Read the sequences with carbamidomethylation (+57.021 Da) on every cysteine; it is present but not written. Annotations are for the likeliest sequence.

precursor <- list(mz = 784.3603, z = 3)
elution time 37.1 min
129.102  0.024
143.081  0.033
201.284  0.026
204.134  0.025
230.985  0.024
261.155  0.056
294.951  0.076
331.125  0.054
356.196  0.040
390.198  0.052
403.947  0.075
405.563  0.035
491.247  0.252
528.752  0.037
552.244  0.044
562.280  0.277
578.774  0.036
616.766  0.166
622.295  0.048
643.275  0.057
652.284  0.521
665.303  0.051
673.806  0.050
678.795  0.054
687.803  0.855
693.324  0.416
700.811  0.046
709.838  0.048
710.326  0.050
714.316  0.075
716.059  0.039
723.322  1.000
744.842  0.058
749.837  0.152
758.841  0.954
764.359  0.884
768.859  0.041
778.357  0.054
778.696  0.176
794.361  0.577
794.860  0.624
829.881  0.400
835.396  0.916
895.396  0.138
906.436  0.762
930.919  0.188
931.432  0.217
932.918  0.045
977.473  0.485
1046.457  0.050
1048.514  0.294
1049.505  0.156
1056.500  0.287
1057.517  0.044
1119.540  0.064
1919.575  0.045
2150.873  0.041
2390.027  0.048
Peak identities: 204.134 = y2 | 261.155 = y3 | 390.198 = y4 | 491.247 = y5 | 562.280 = y6 | 693.324 = y7 | 764.359 = y8 | 835.396 = y9 | 906.436 = y10 | 977.473 = y11 | 1048.514 = y12 | 1119.540 = y13 | 331.125 = b3 | 552.244 = b9 2+ | 616.766 = b10 2+ | 652.284 = b11 2+ | 687.803 = b12 2+ | 723.322 = b13 2+ | 758.841 = b14 2+ | 794.361 = b15 2+ | 829.881 = b16 2+ | 895.396 = b17 2+ | 930.919 = b18 2+ | 129.102 = y1-H2O | 744.842 = y16-H2O 2+ | 643.275 = b11-H2O 2+ | 678.795 = b12-H2O 2+ | 714.316 = b13-H2O 2+ | 749.837 = b14-H2O 2+ | 778.357 = precursor-H2O 3+ | 143.081 = int. AA | 794.860 = b15 2+ isotope
Candidates:
* SDQKKEEEEEAAAAAAMATEGGK: very strong, 99%
Mods: none | Formula: C94H155N27O41S | Calculated mass: 2350.0594 Da | Error: -0.2 ppm | Matched intensity: 85% | Backbone bonds with an ion: 14 of 22 | Precursor neutral mass: 2350.059 Da | Order not fixed by the main ion series: S1-Q3, K4-E9, G22-K23

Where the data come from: The sample analysed here came from Homo sapiens. The proteins were cleaved with trypsin. Fragmentation technique: HCD.